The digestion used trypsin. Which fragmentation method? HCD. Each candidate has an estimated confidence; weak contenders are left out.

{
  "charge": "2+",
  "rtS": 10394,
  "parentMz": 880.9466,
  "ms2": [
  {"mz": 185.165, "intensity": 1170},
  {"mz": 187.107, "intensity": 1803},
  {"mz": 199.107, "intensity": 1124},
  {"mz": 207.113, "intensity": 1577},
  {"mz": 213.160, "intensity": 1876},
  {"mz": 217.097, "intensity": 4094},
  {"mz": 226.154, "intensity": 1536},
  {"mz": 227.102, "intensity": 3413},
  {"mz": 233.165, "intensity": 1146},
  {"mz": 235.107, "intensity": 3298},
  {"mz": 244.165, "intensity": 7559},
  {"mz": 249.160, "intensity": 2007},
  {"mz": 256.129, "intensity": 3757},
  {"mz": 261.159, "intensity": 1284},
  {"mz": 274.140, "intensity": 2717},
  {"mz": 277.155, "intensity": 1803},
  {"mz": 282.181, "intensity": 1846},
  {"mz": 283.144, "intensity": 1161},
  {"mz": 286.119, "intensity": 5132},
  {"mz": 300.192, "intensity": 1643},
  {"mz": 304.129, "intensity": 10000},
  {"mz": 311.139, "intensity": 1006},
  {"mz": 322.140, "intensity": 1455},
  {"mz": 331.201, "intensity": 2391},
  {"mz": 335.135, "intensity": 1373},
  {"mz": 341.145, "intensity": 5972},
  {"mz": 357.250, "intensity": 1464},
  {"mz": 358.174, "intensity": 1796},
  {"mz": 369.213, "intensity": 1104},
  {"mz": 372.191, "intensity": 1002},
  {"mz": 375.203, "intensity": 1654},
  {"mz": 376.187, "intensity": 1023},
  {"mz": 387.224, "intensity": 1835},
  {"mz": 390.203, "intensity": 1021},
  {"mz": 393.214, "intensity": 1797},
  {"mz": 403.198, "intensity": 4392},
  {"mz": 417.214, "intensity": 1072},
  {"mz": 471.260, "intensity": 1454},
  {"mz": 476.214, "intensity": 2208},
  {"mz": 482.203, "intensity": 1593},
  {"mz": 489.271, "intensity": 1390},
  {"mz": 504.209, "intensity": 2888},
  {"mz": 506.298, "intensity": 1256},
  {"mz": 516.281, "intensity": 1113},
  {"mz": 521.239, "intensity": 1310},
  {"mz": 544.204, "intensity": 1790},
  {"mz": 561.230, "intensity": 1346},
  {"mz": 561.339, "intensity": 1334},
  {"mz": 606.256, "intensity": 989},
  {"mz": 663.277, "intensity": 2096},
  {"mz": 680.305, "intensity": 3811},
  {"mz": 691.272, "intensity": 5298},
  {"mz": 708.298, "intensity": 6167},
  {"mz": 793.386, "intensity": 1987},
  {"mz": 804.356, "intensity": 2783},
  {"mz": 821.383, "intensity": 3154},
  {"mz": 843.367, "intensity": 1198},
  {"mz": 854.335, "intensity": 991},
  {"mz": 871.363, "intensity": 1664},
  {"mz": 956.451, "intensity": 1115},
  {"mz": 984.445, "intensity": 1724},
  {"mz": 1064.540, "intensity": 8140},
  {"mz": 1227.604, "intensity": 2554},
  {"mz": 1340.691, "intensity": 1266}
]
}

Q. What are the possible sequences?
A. FSSVLYPENYGFIPK (prob. 99%)

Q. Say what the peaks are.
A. a2 207.11 | b2-H2O 217.10 | y2-H2O 226.15 | b2 235.11 | y2 244.17 | int SSV-H2O 256.13 | int SSV 274.14 | int SVL-H2O 282.18 | int SVL 300.19 | b3-H2O 304.13 | b3 322.14 | int NYG 335.14 | int PEN 341.15 | y3 357.25 | int SSVL 387.22 | b4-H2O 403.20 | int NYGF 482.20 | int YPEN 504.21 | b5-H2O 516.28 | int PENYG 561.23 | y5 561.34 | int PENYGF 708.30 | y9 1064.54 | y10 1227.60 | y11 1340.69

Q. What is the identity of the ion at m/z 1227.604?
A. m/z 1227.604: y10, the last 10 residues (YPENYGFIPK), charge 1+.

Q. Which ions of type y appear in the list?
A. y2, y3, y5, y9, y10 and y11.

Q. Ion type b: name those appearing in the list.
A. b2 and b3.

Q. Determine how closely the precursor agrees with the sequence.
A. Compared with the calculated m/z (880.9483), the error amounts to -2.0 ppm.